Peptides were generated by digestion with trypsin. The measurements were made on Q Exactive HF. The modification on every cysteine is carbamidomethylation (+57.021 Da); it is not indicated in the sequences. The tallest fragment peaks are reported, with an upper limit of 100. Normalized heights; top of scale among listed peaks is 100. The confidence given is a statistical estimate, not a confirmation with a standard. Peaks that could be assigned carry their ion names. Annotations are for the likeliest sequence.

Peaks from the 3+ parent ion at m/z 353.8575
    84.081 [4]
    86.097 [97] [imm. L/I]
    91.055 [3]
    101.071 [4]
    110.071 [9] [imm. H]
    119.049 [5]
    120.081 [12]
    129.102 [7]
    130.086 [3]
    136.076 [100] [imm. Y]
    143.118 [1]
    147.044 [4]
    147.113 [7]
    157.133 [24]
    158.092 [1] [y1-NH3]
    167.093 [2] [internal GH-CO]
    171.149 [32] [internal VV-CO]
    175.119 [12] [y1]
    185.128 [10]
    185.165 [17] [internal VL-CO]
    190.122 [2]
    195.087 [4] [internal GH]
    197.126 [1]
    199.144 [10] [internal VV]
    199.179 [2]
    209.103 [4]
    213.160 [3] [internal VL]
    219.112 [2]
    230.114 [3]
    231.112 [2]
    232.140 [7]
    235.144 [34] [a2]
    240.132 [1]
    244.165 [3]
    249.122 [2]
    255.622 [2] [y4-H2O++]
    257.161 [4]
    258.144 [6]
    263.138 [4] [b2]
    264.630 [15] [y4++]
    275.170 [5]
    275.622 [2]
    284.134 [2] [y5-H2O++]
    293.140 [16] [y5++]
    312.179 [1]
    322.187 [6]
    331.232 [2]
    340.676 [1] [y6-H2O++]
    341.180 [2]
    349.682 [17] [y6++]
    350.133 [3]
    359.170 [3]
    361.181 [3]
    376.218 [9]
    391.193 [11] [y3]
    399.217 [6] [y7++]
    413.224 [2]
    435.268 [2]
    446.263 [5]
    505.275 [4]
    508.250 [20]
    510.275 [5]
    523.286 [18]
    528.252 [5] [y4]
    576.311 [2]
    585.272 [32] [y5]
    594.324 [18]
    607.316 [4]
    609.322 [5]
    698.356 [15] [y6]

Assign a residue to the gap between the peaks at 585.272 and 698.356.
For a gap of 113.084, the match is leucine or isoleucine (L/I), with residue mass 113.084.

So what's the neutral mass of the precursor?
1058.551 Da = 3 × (m/z − 1.00728).

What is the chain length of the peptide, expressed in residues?
Peptide length = 9 residues.

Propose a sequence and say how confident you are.
- YVVLGHSER, probability 0.99

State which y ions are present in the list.
y1, y3, y4, y5, y6 and y7.

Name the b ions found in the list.
b2.

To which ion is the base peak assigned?
m/z 136.076 corresponds to imm. Y, i.e. the immonium ion of tyrosine.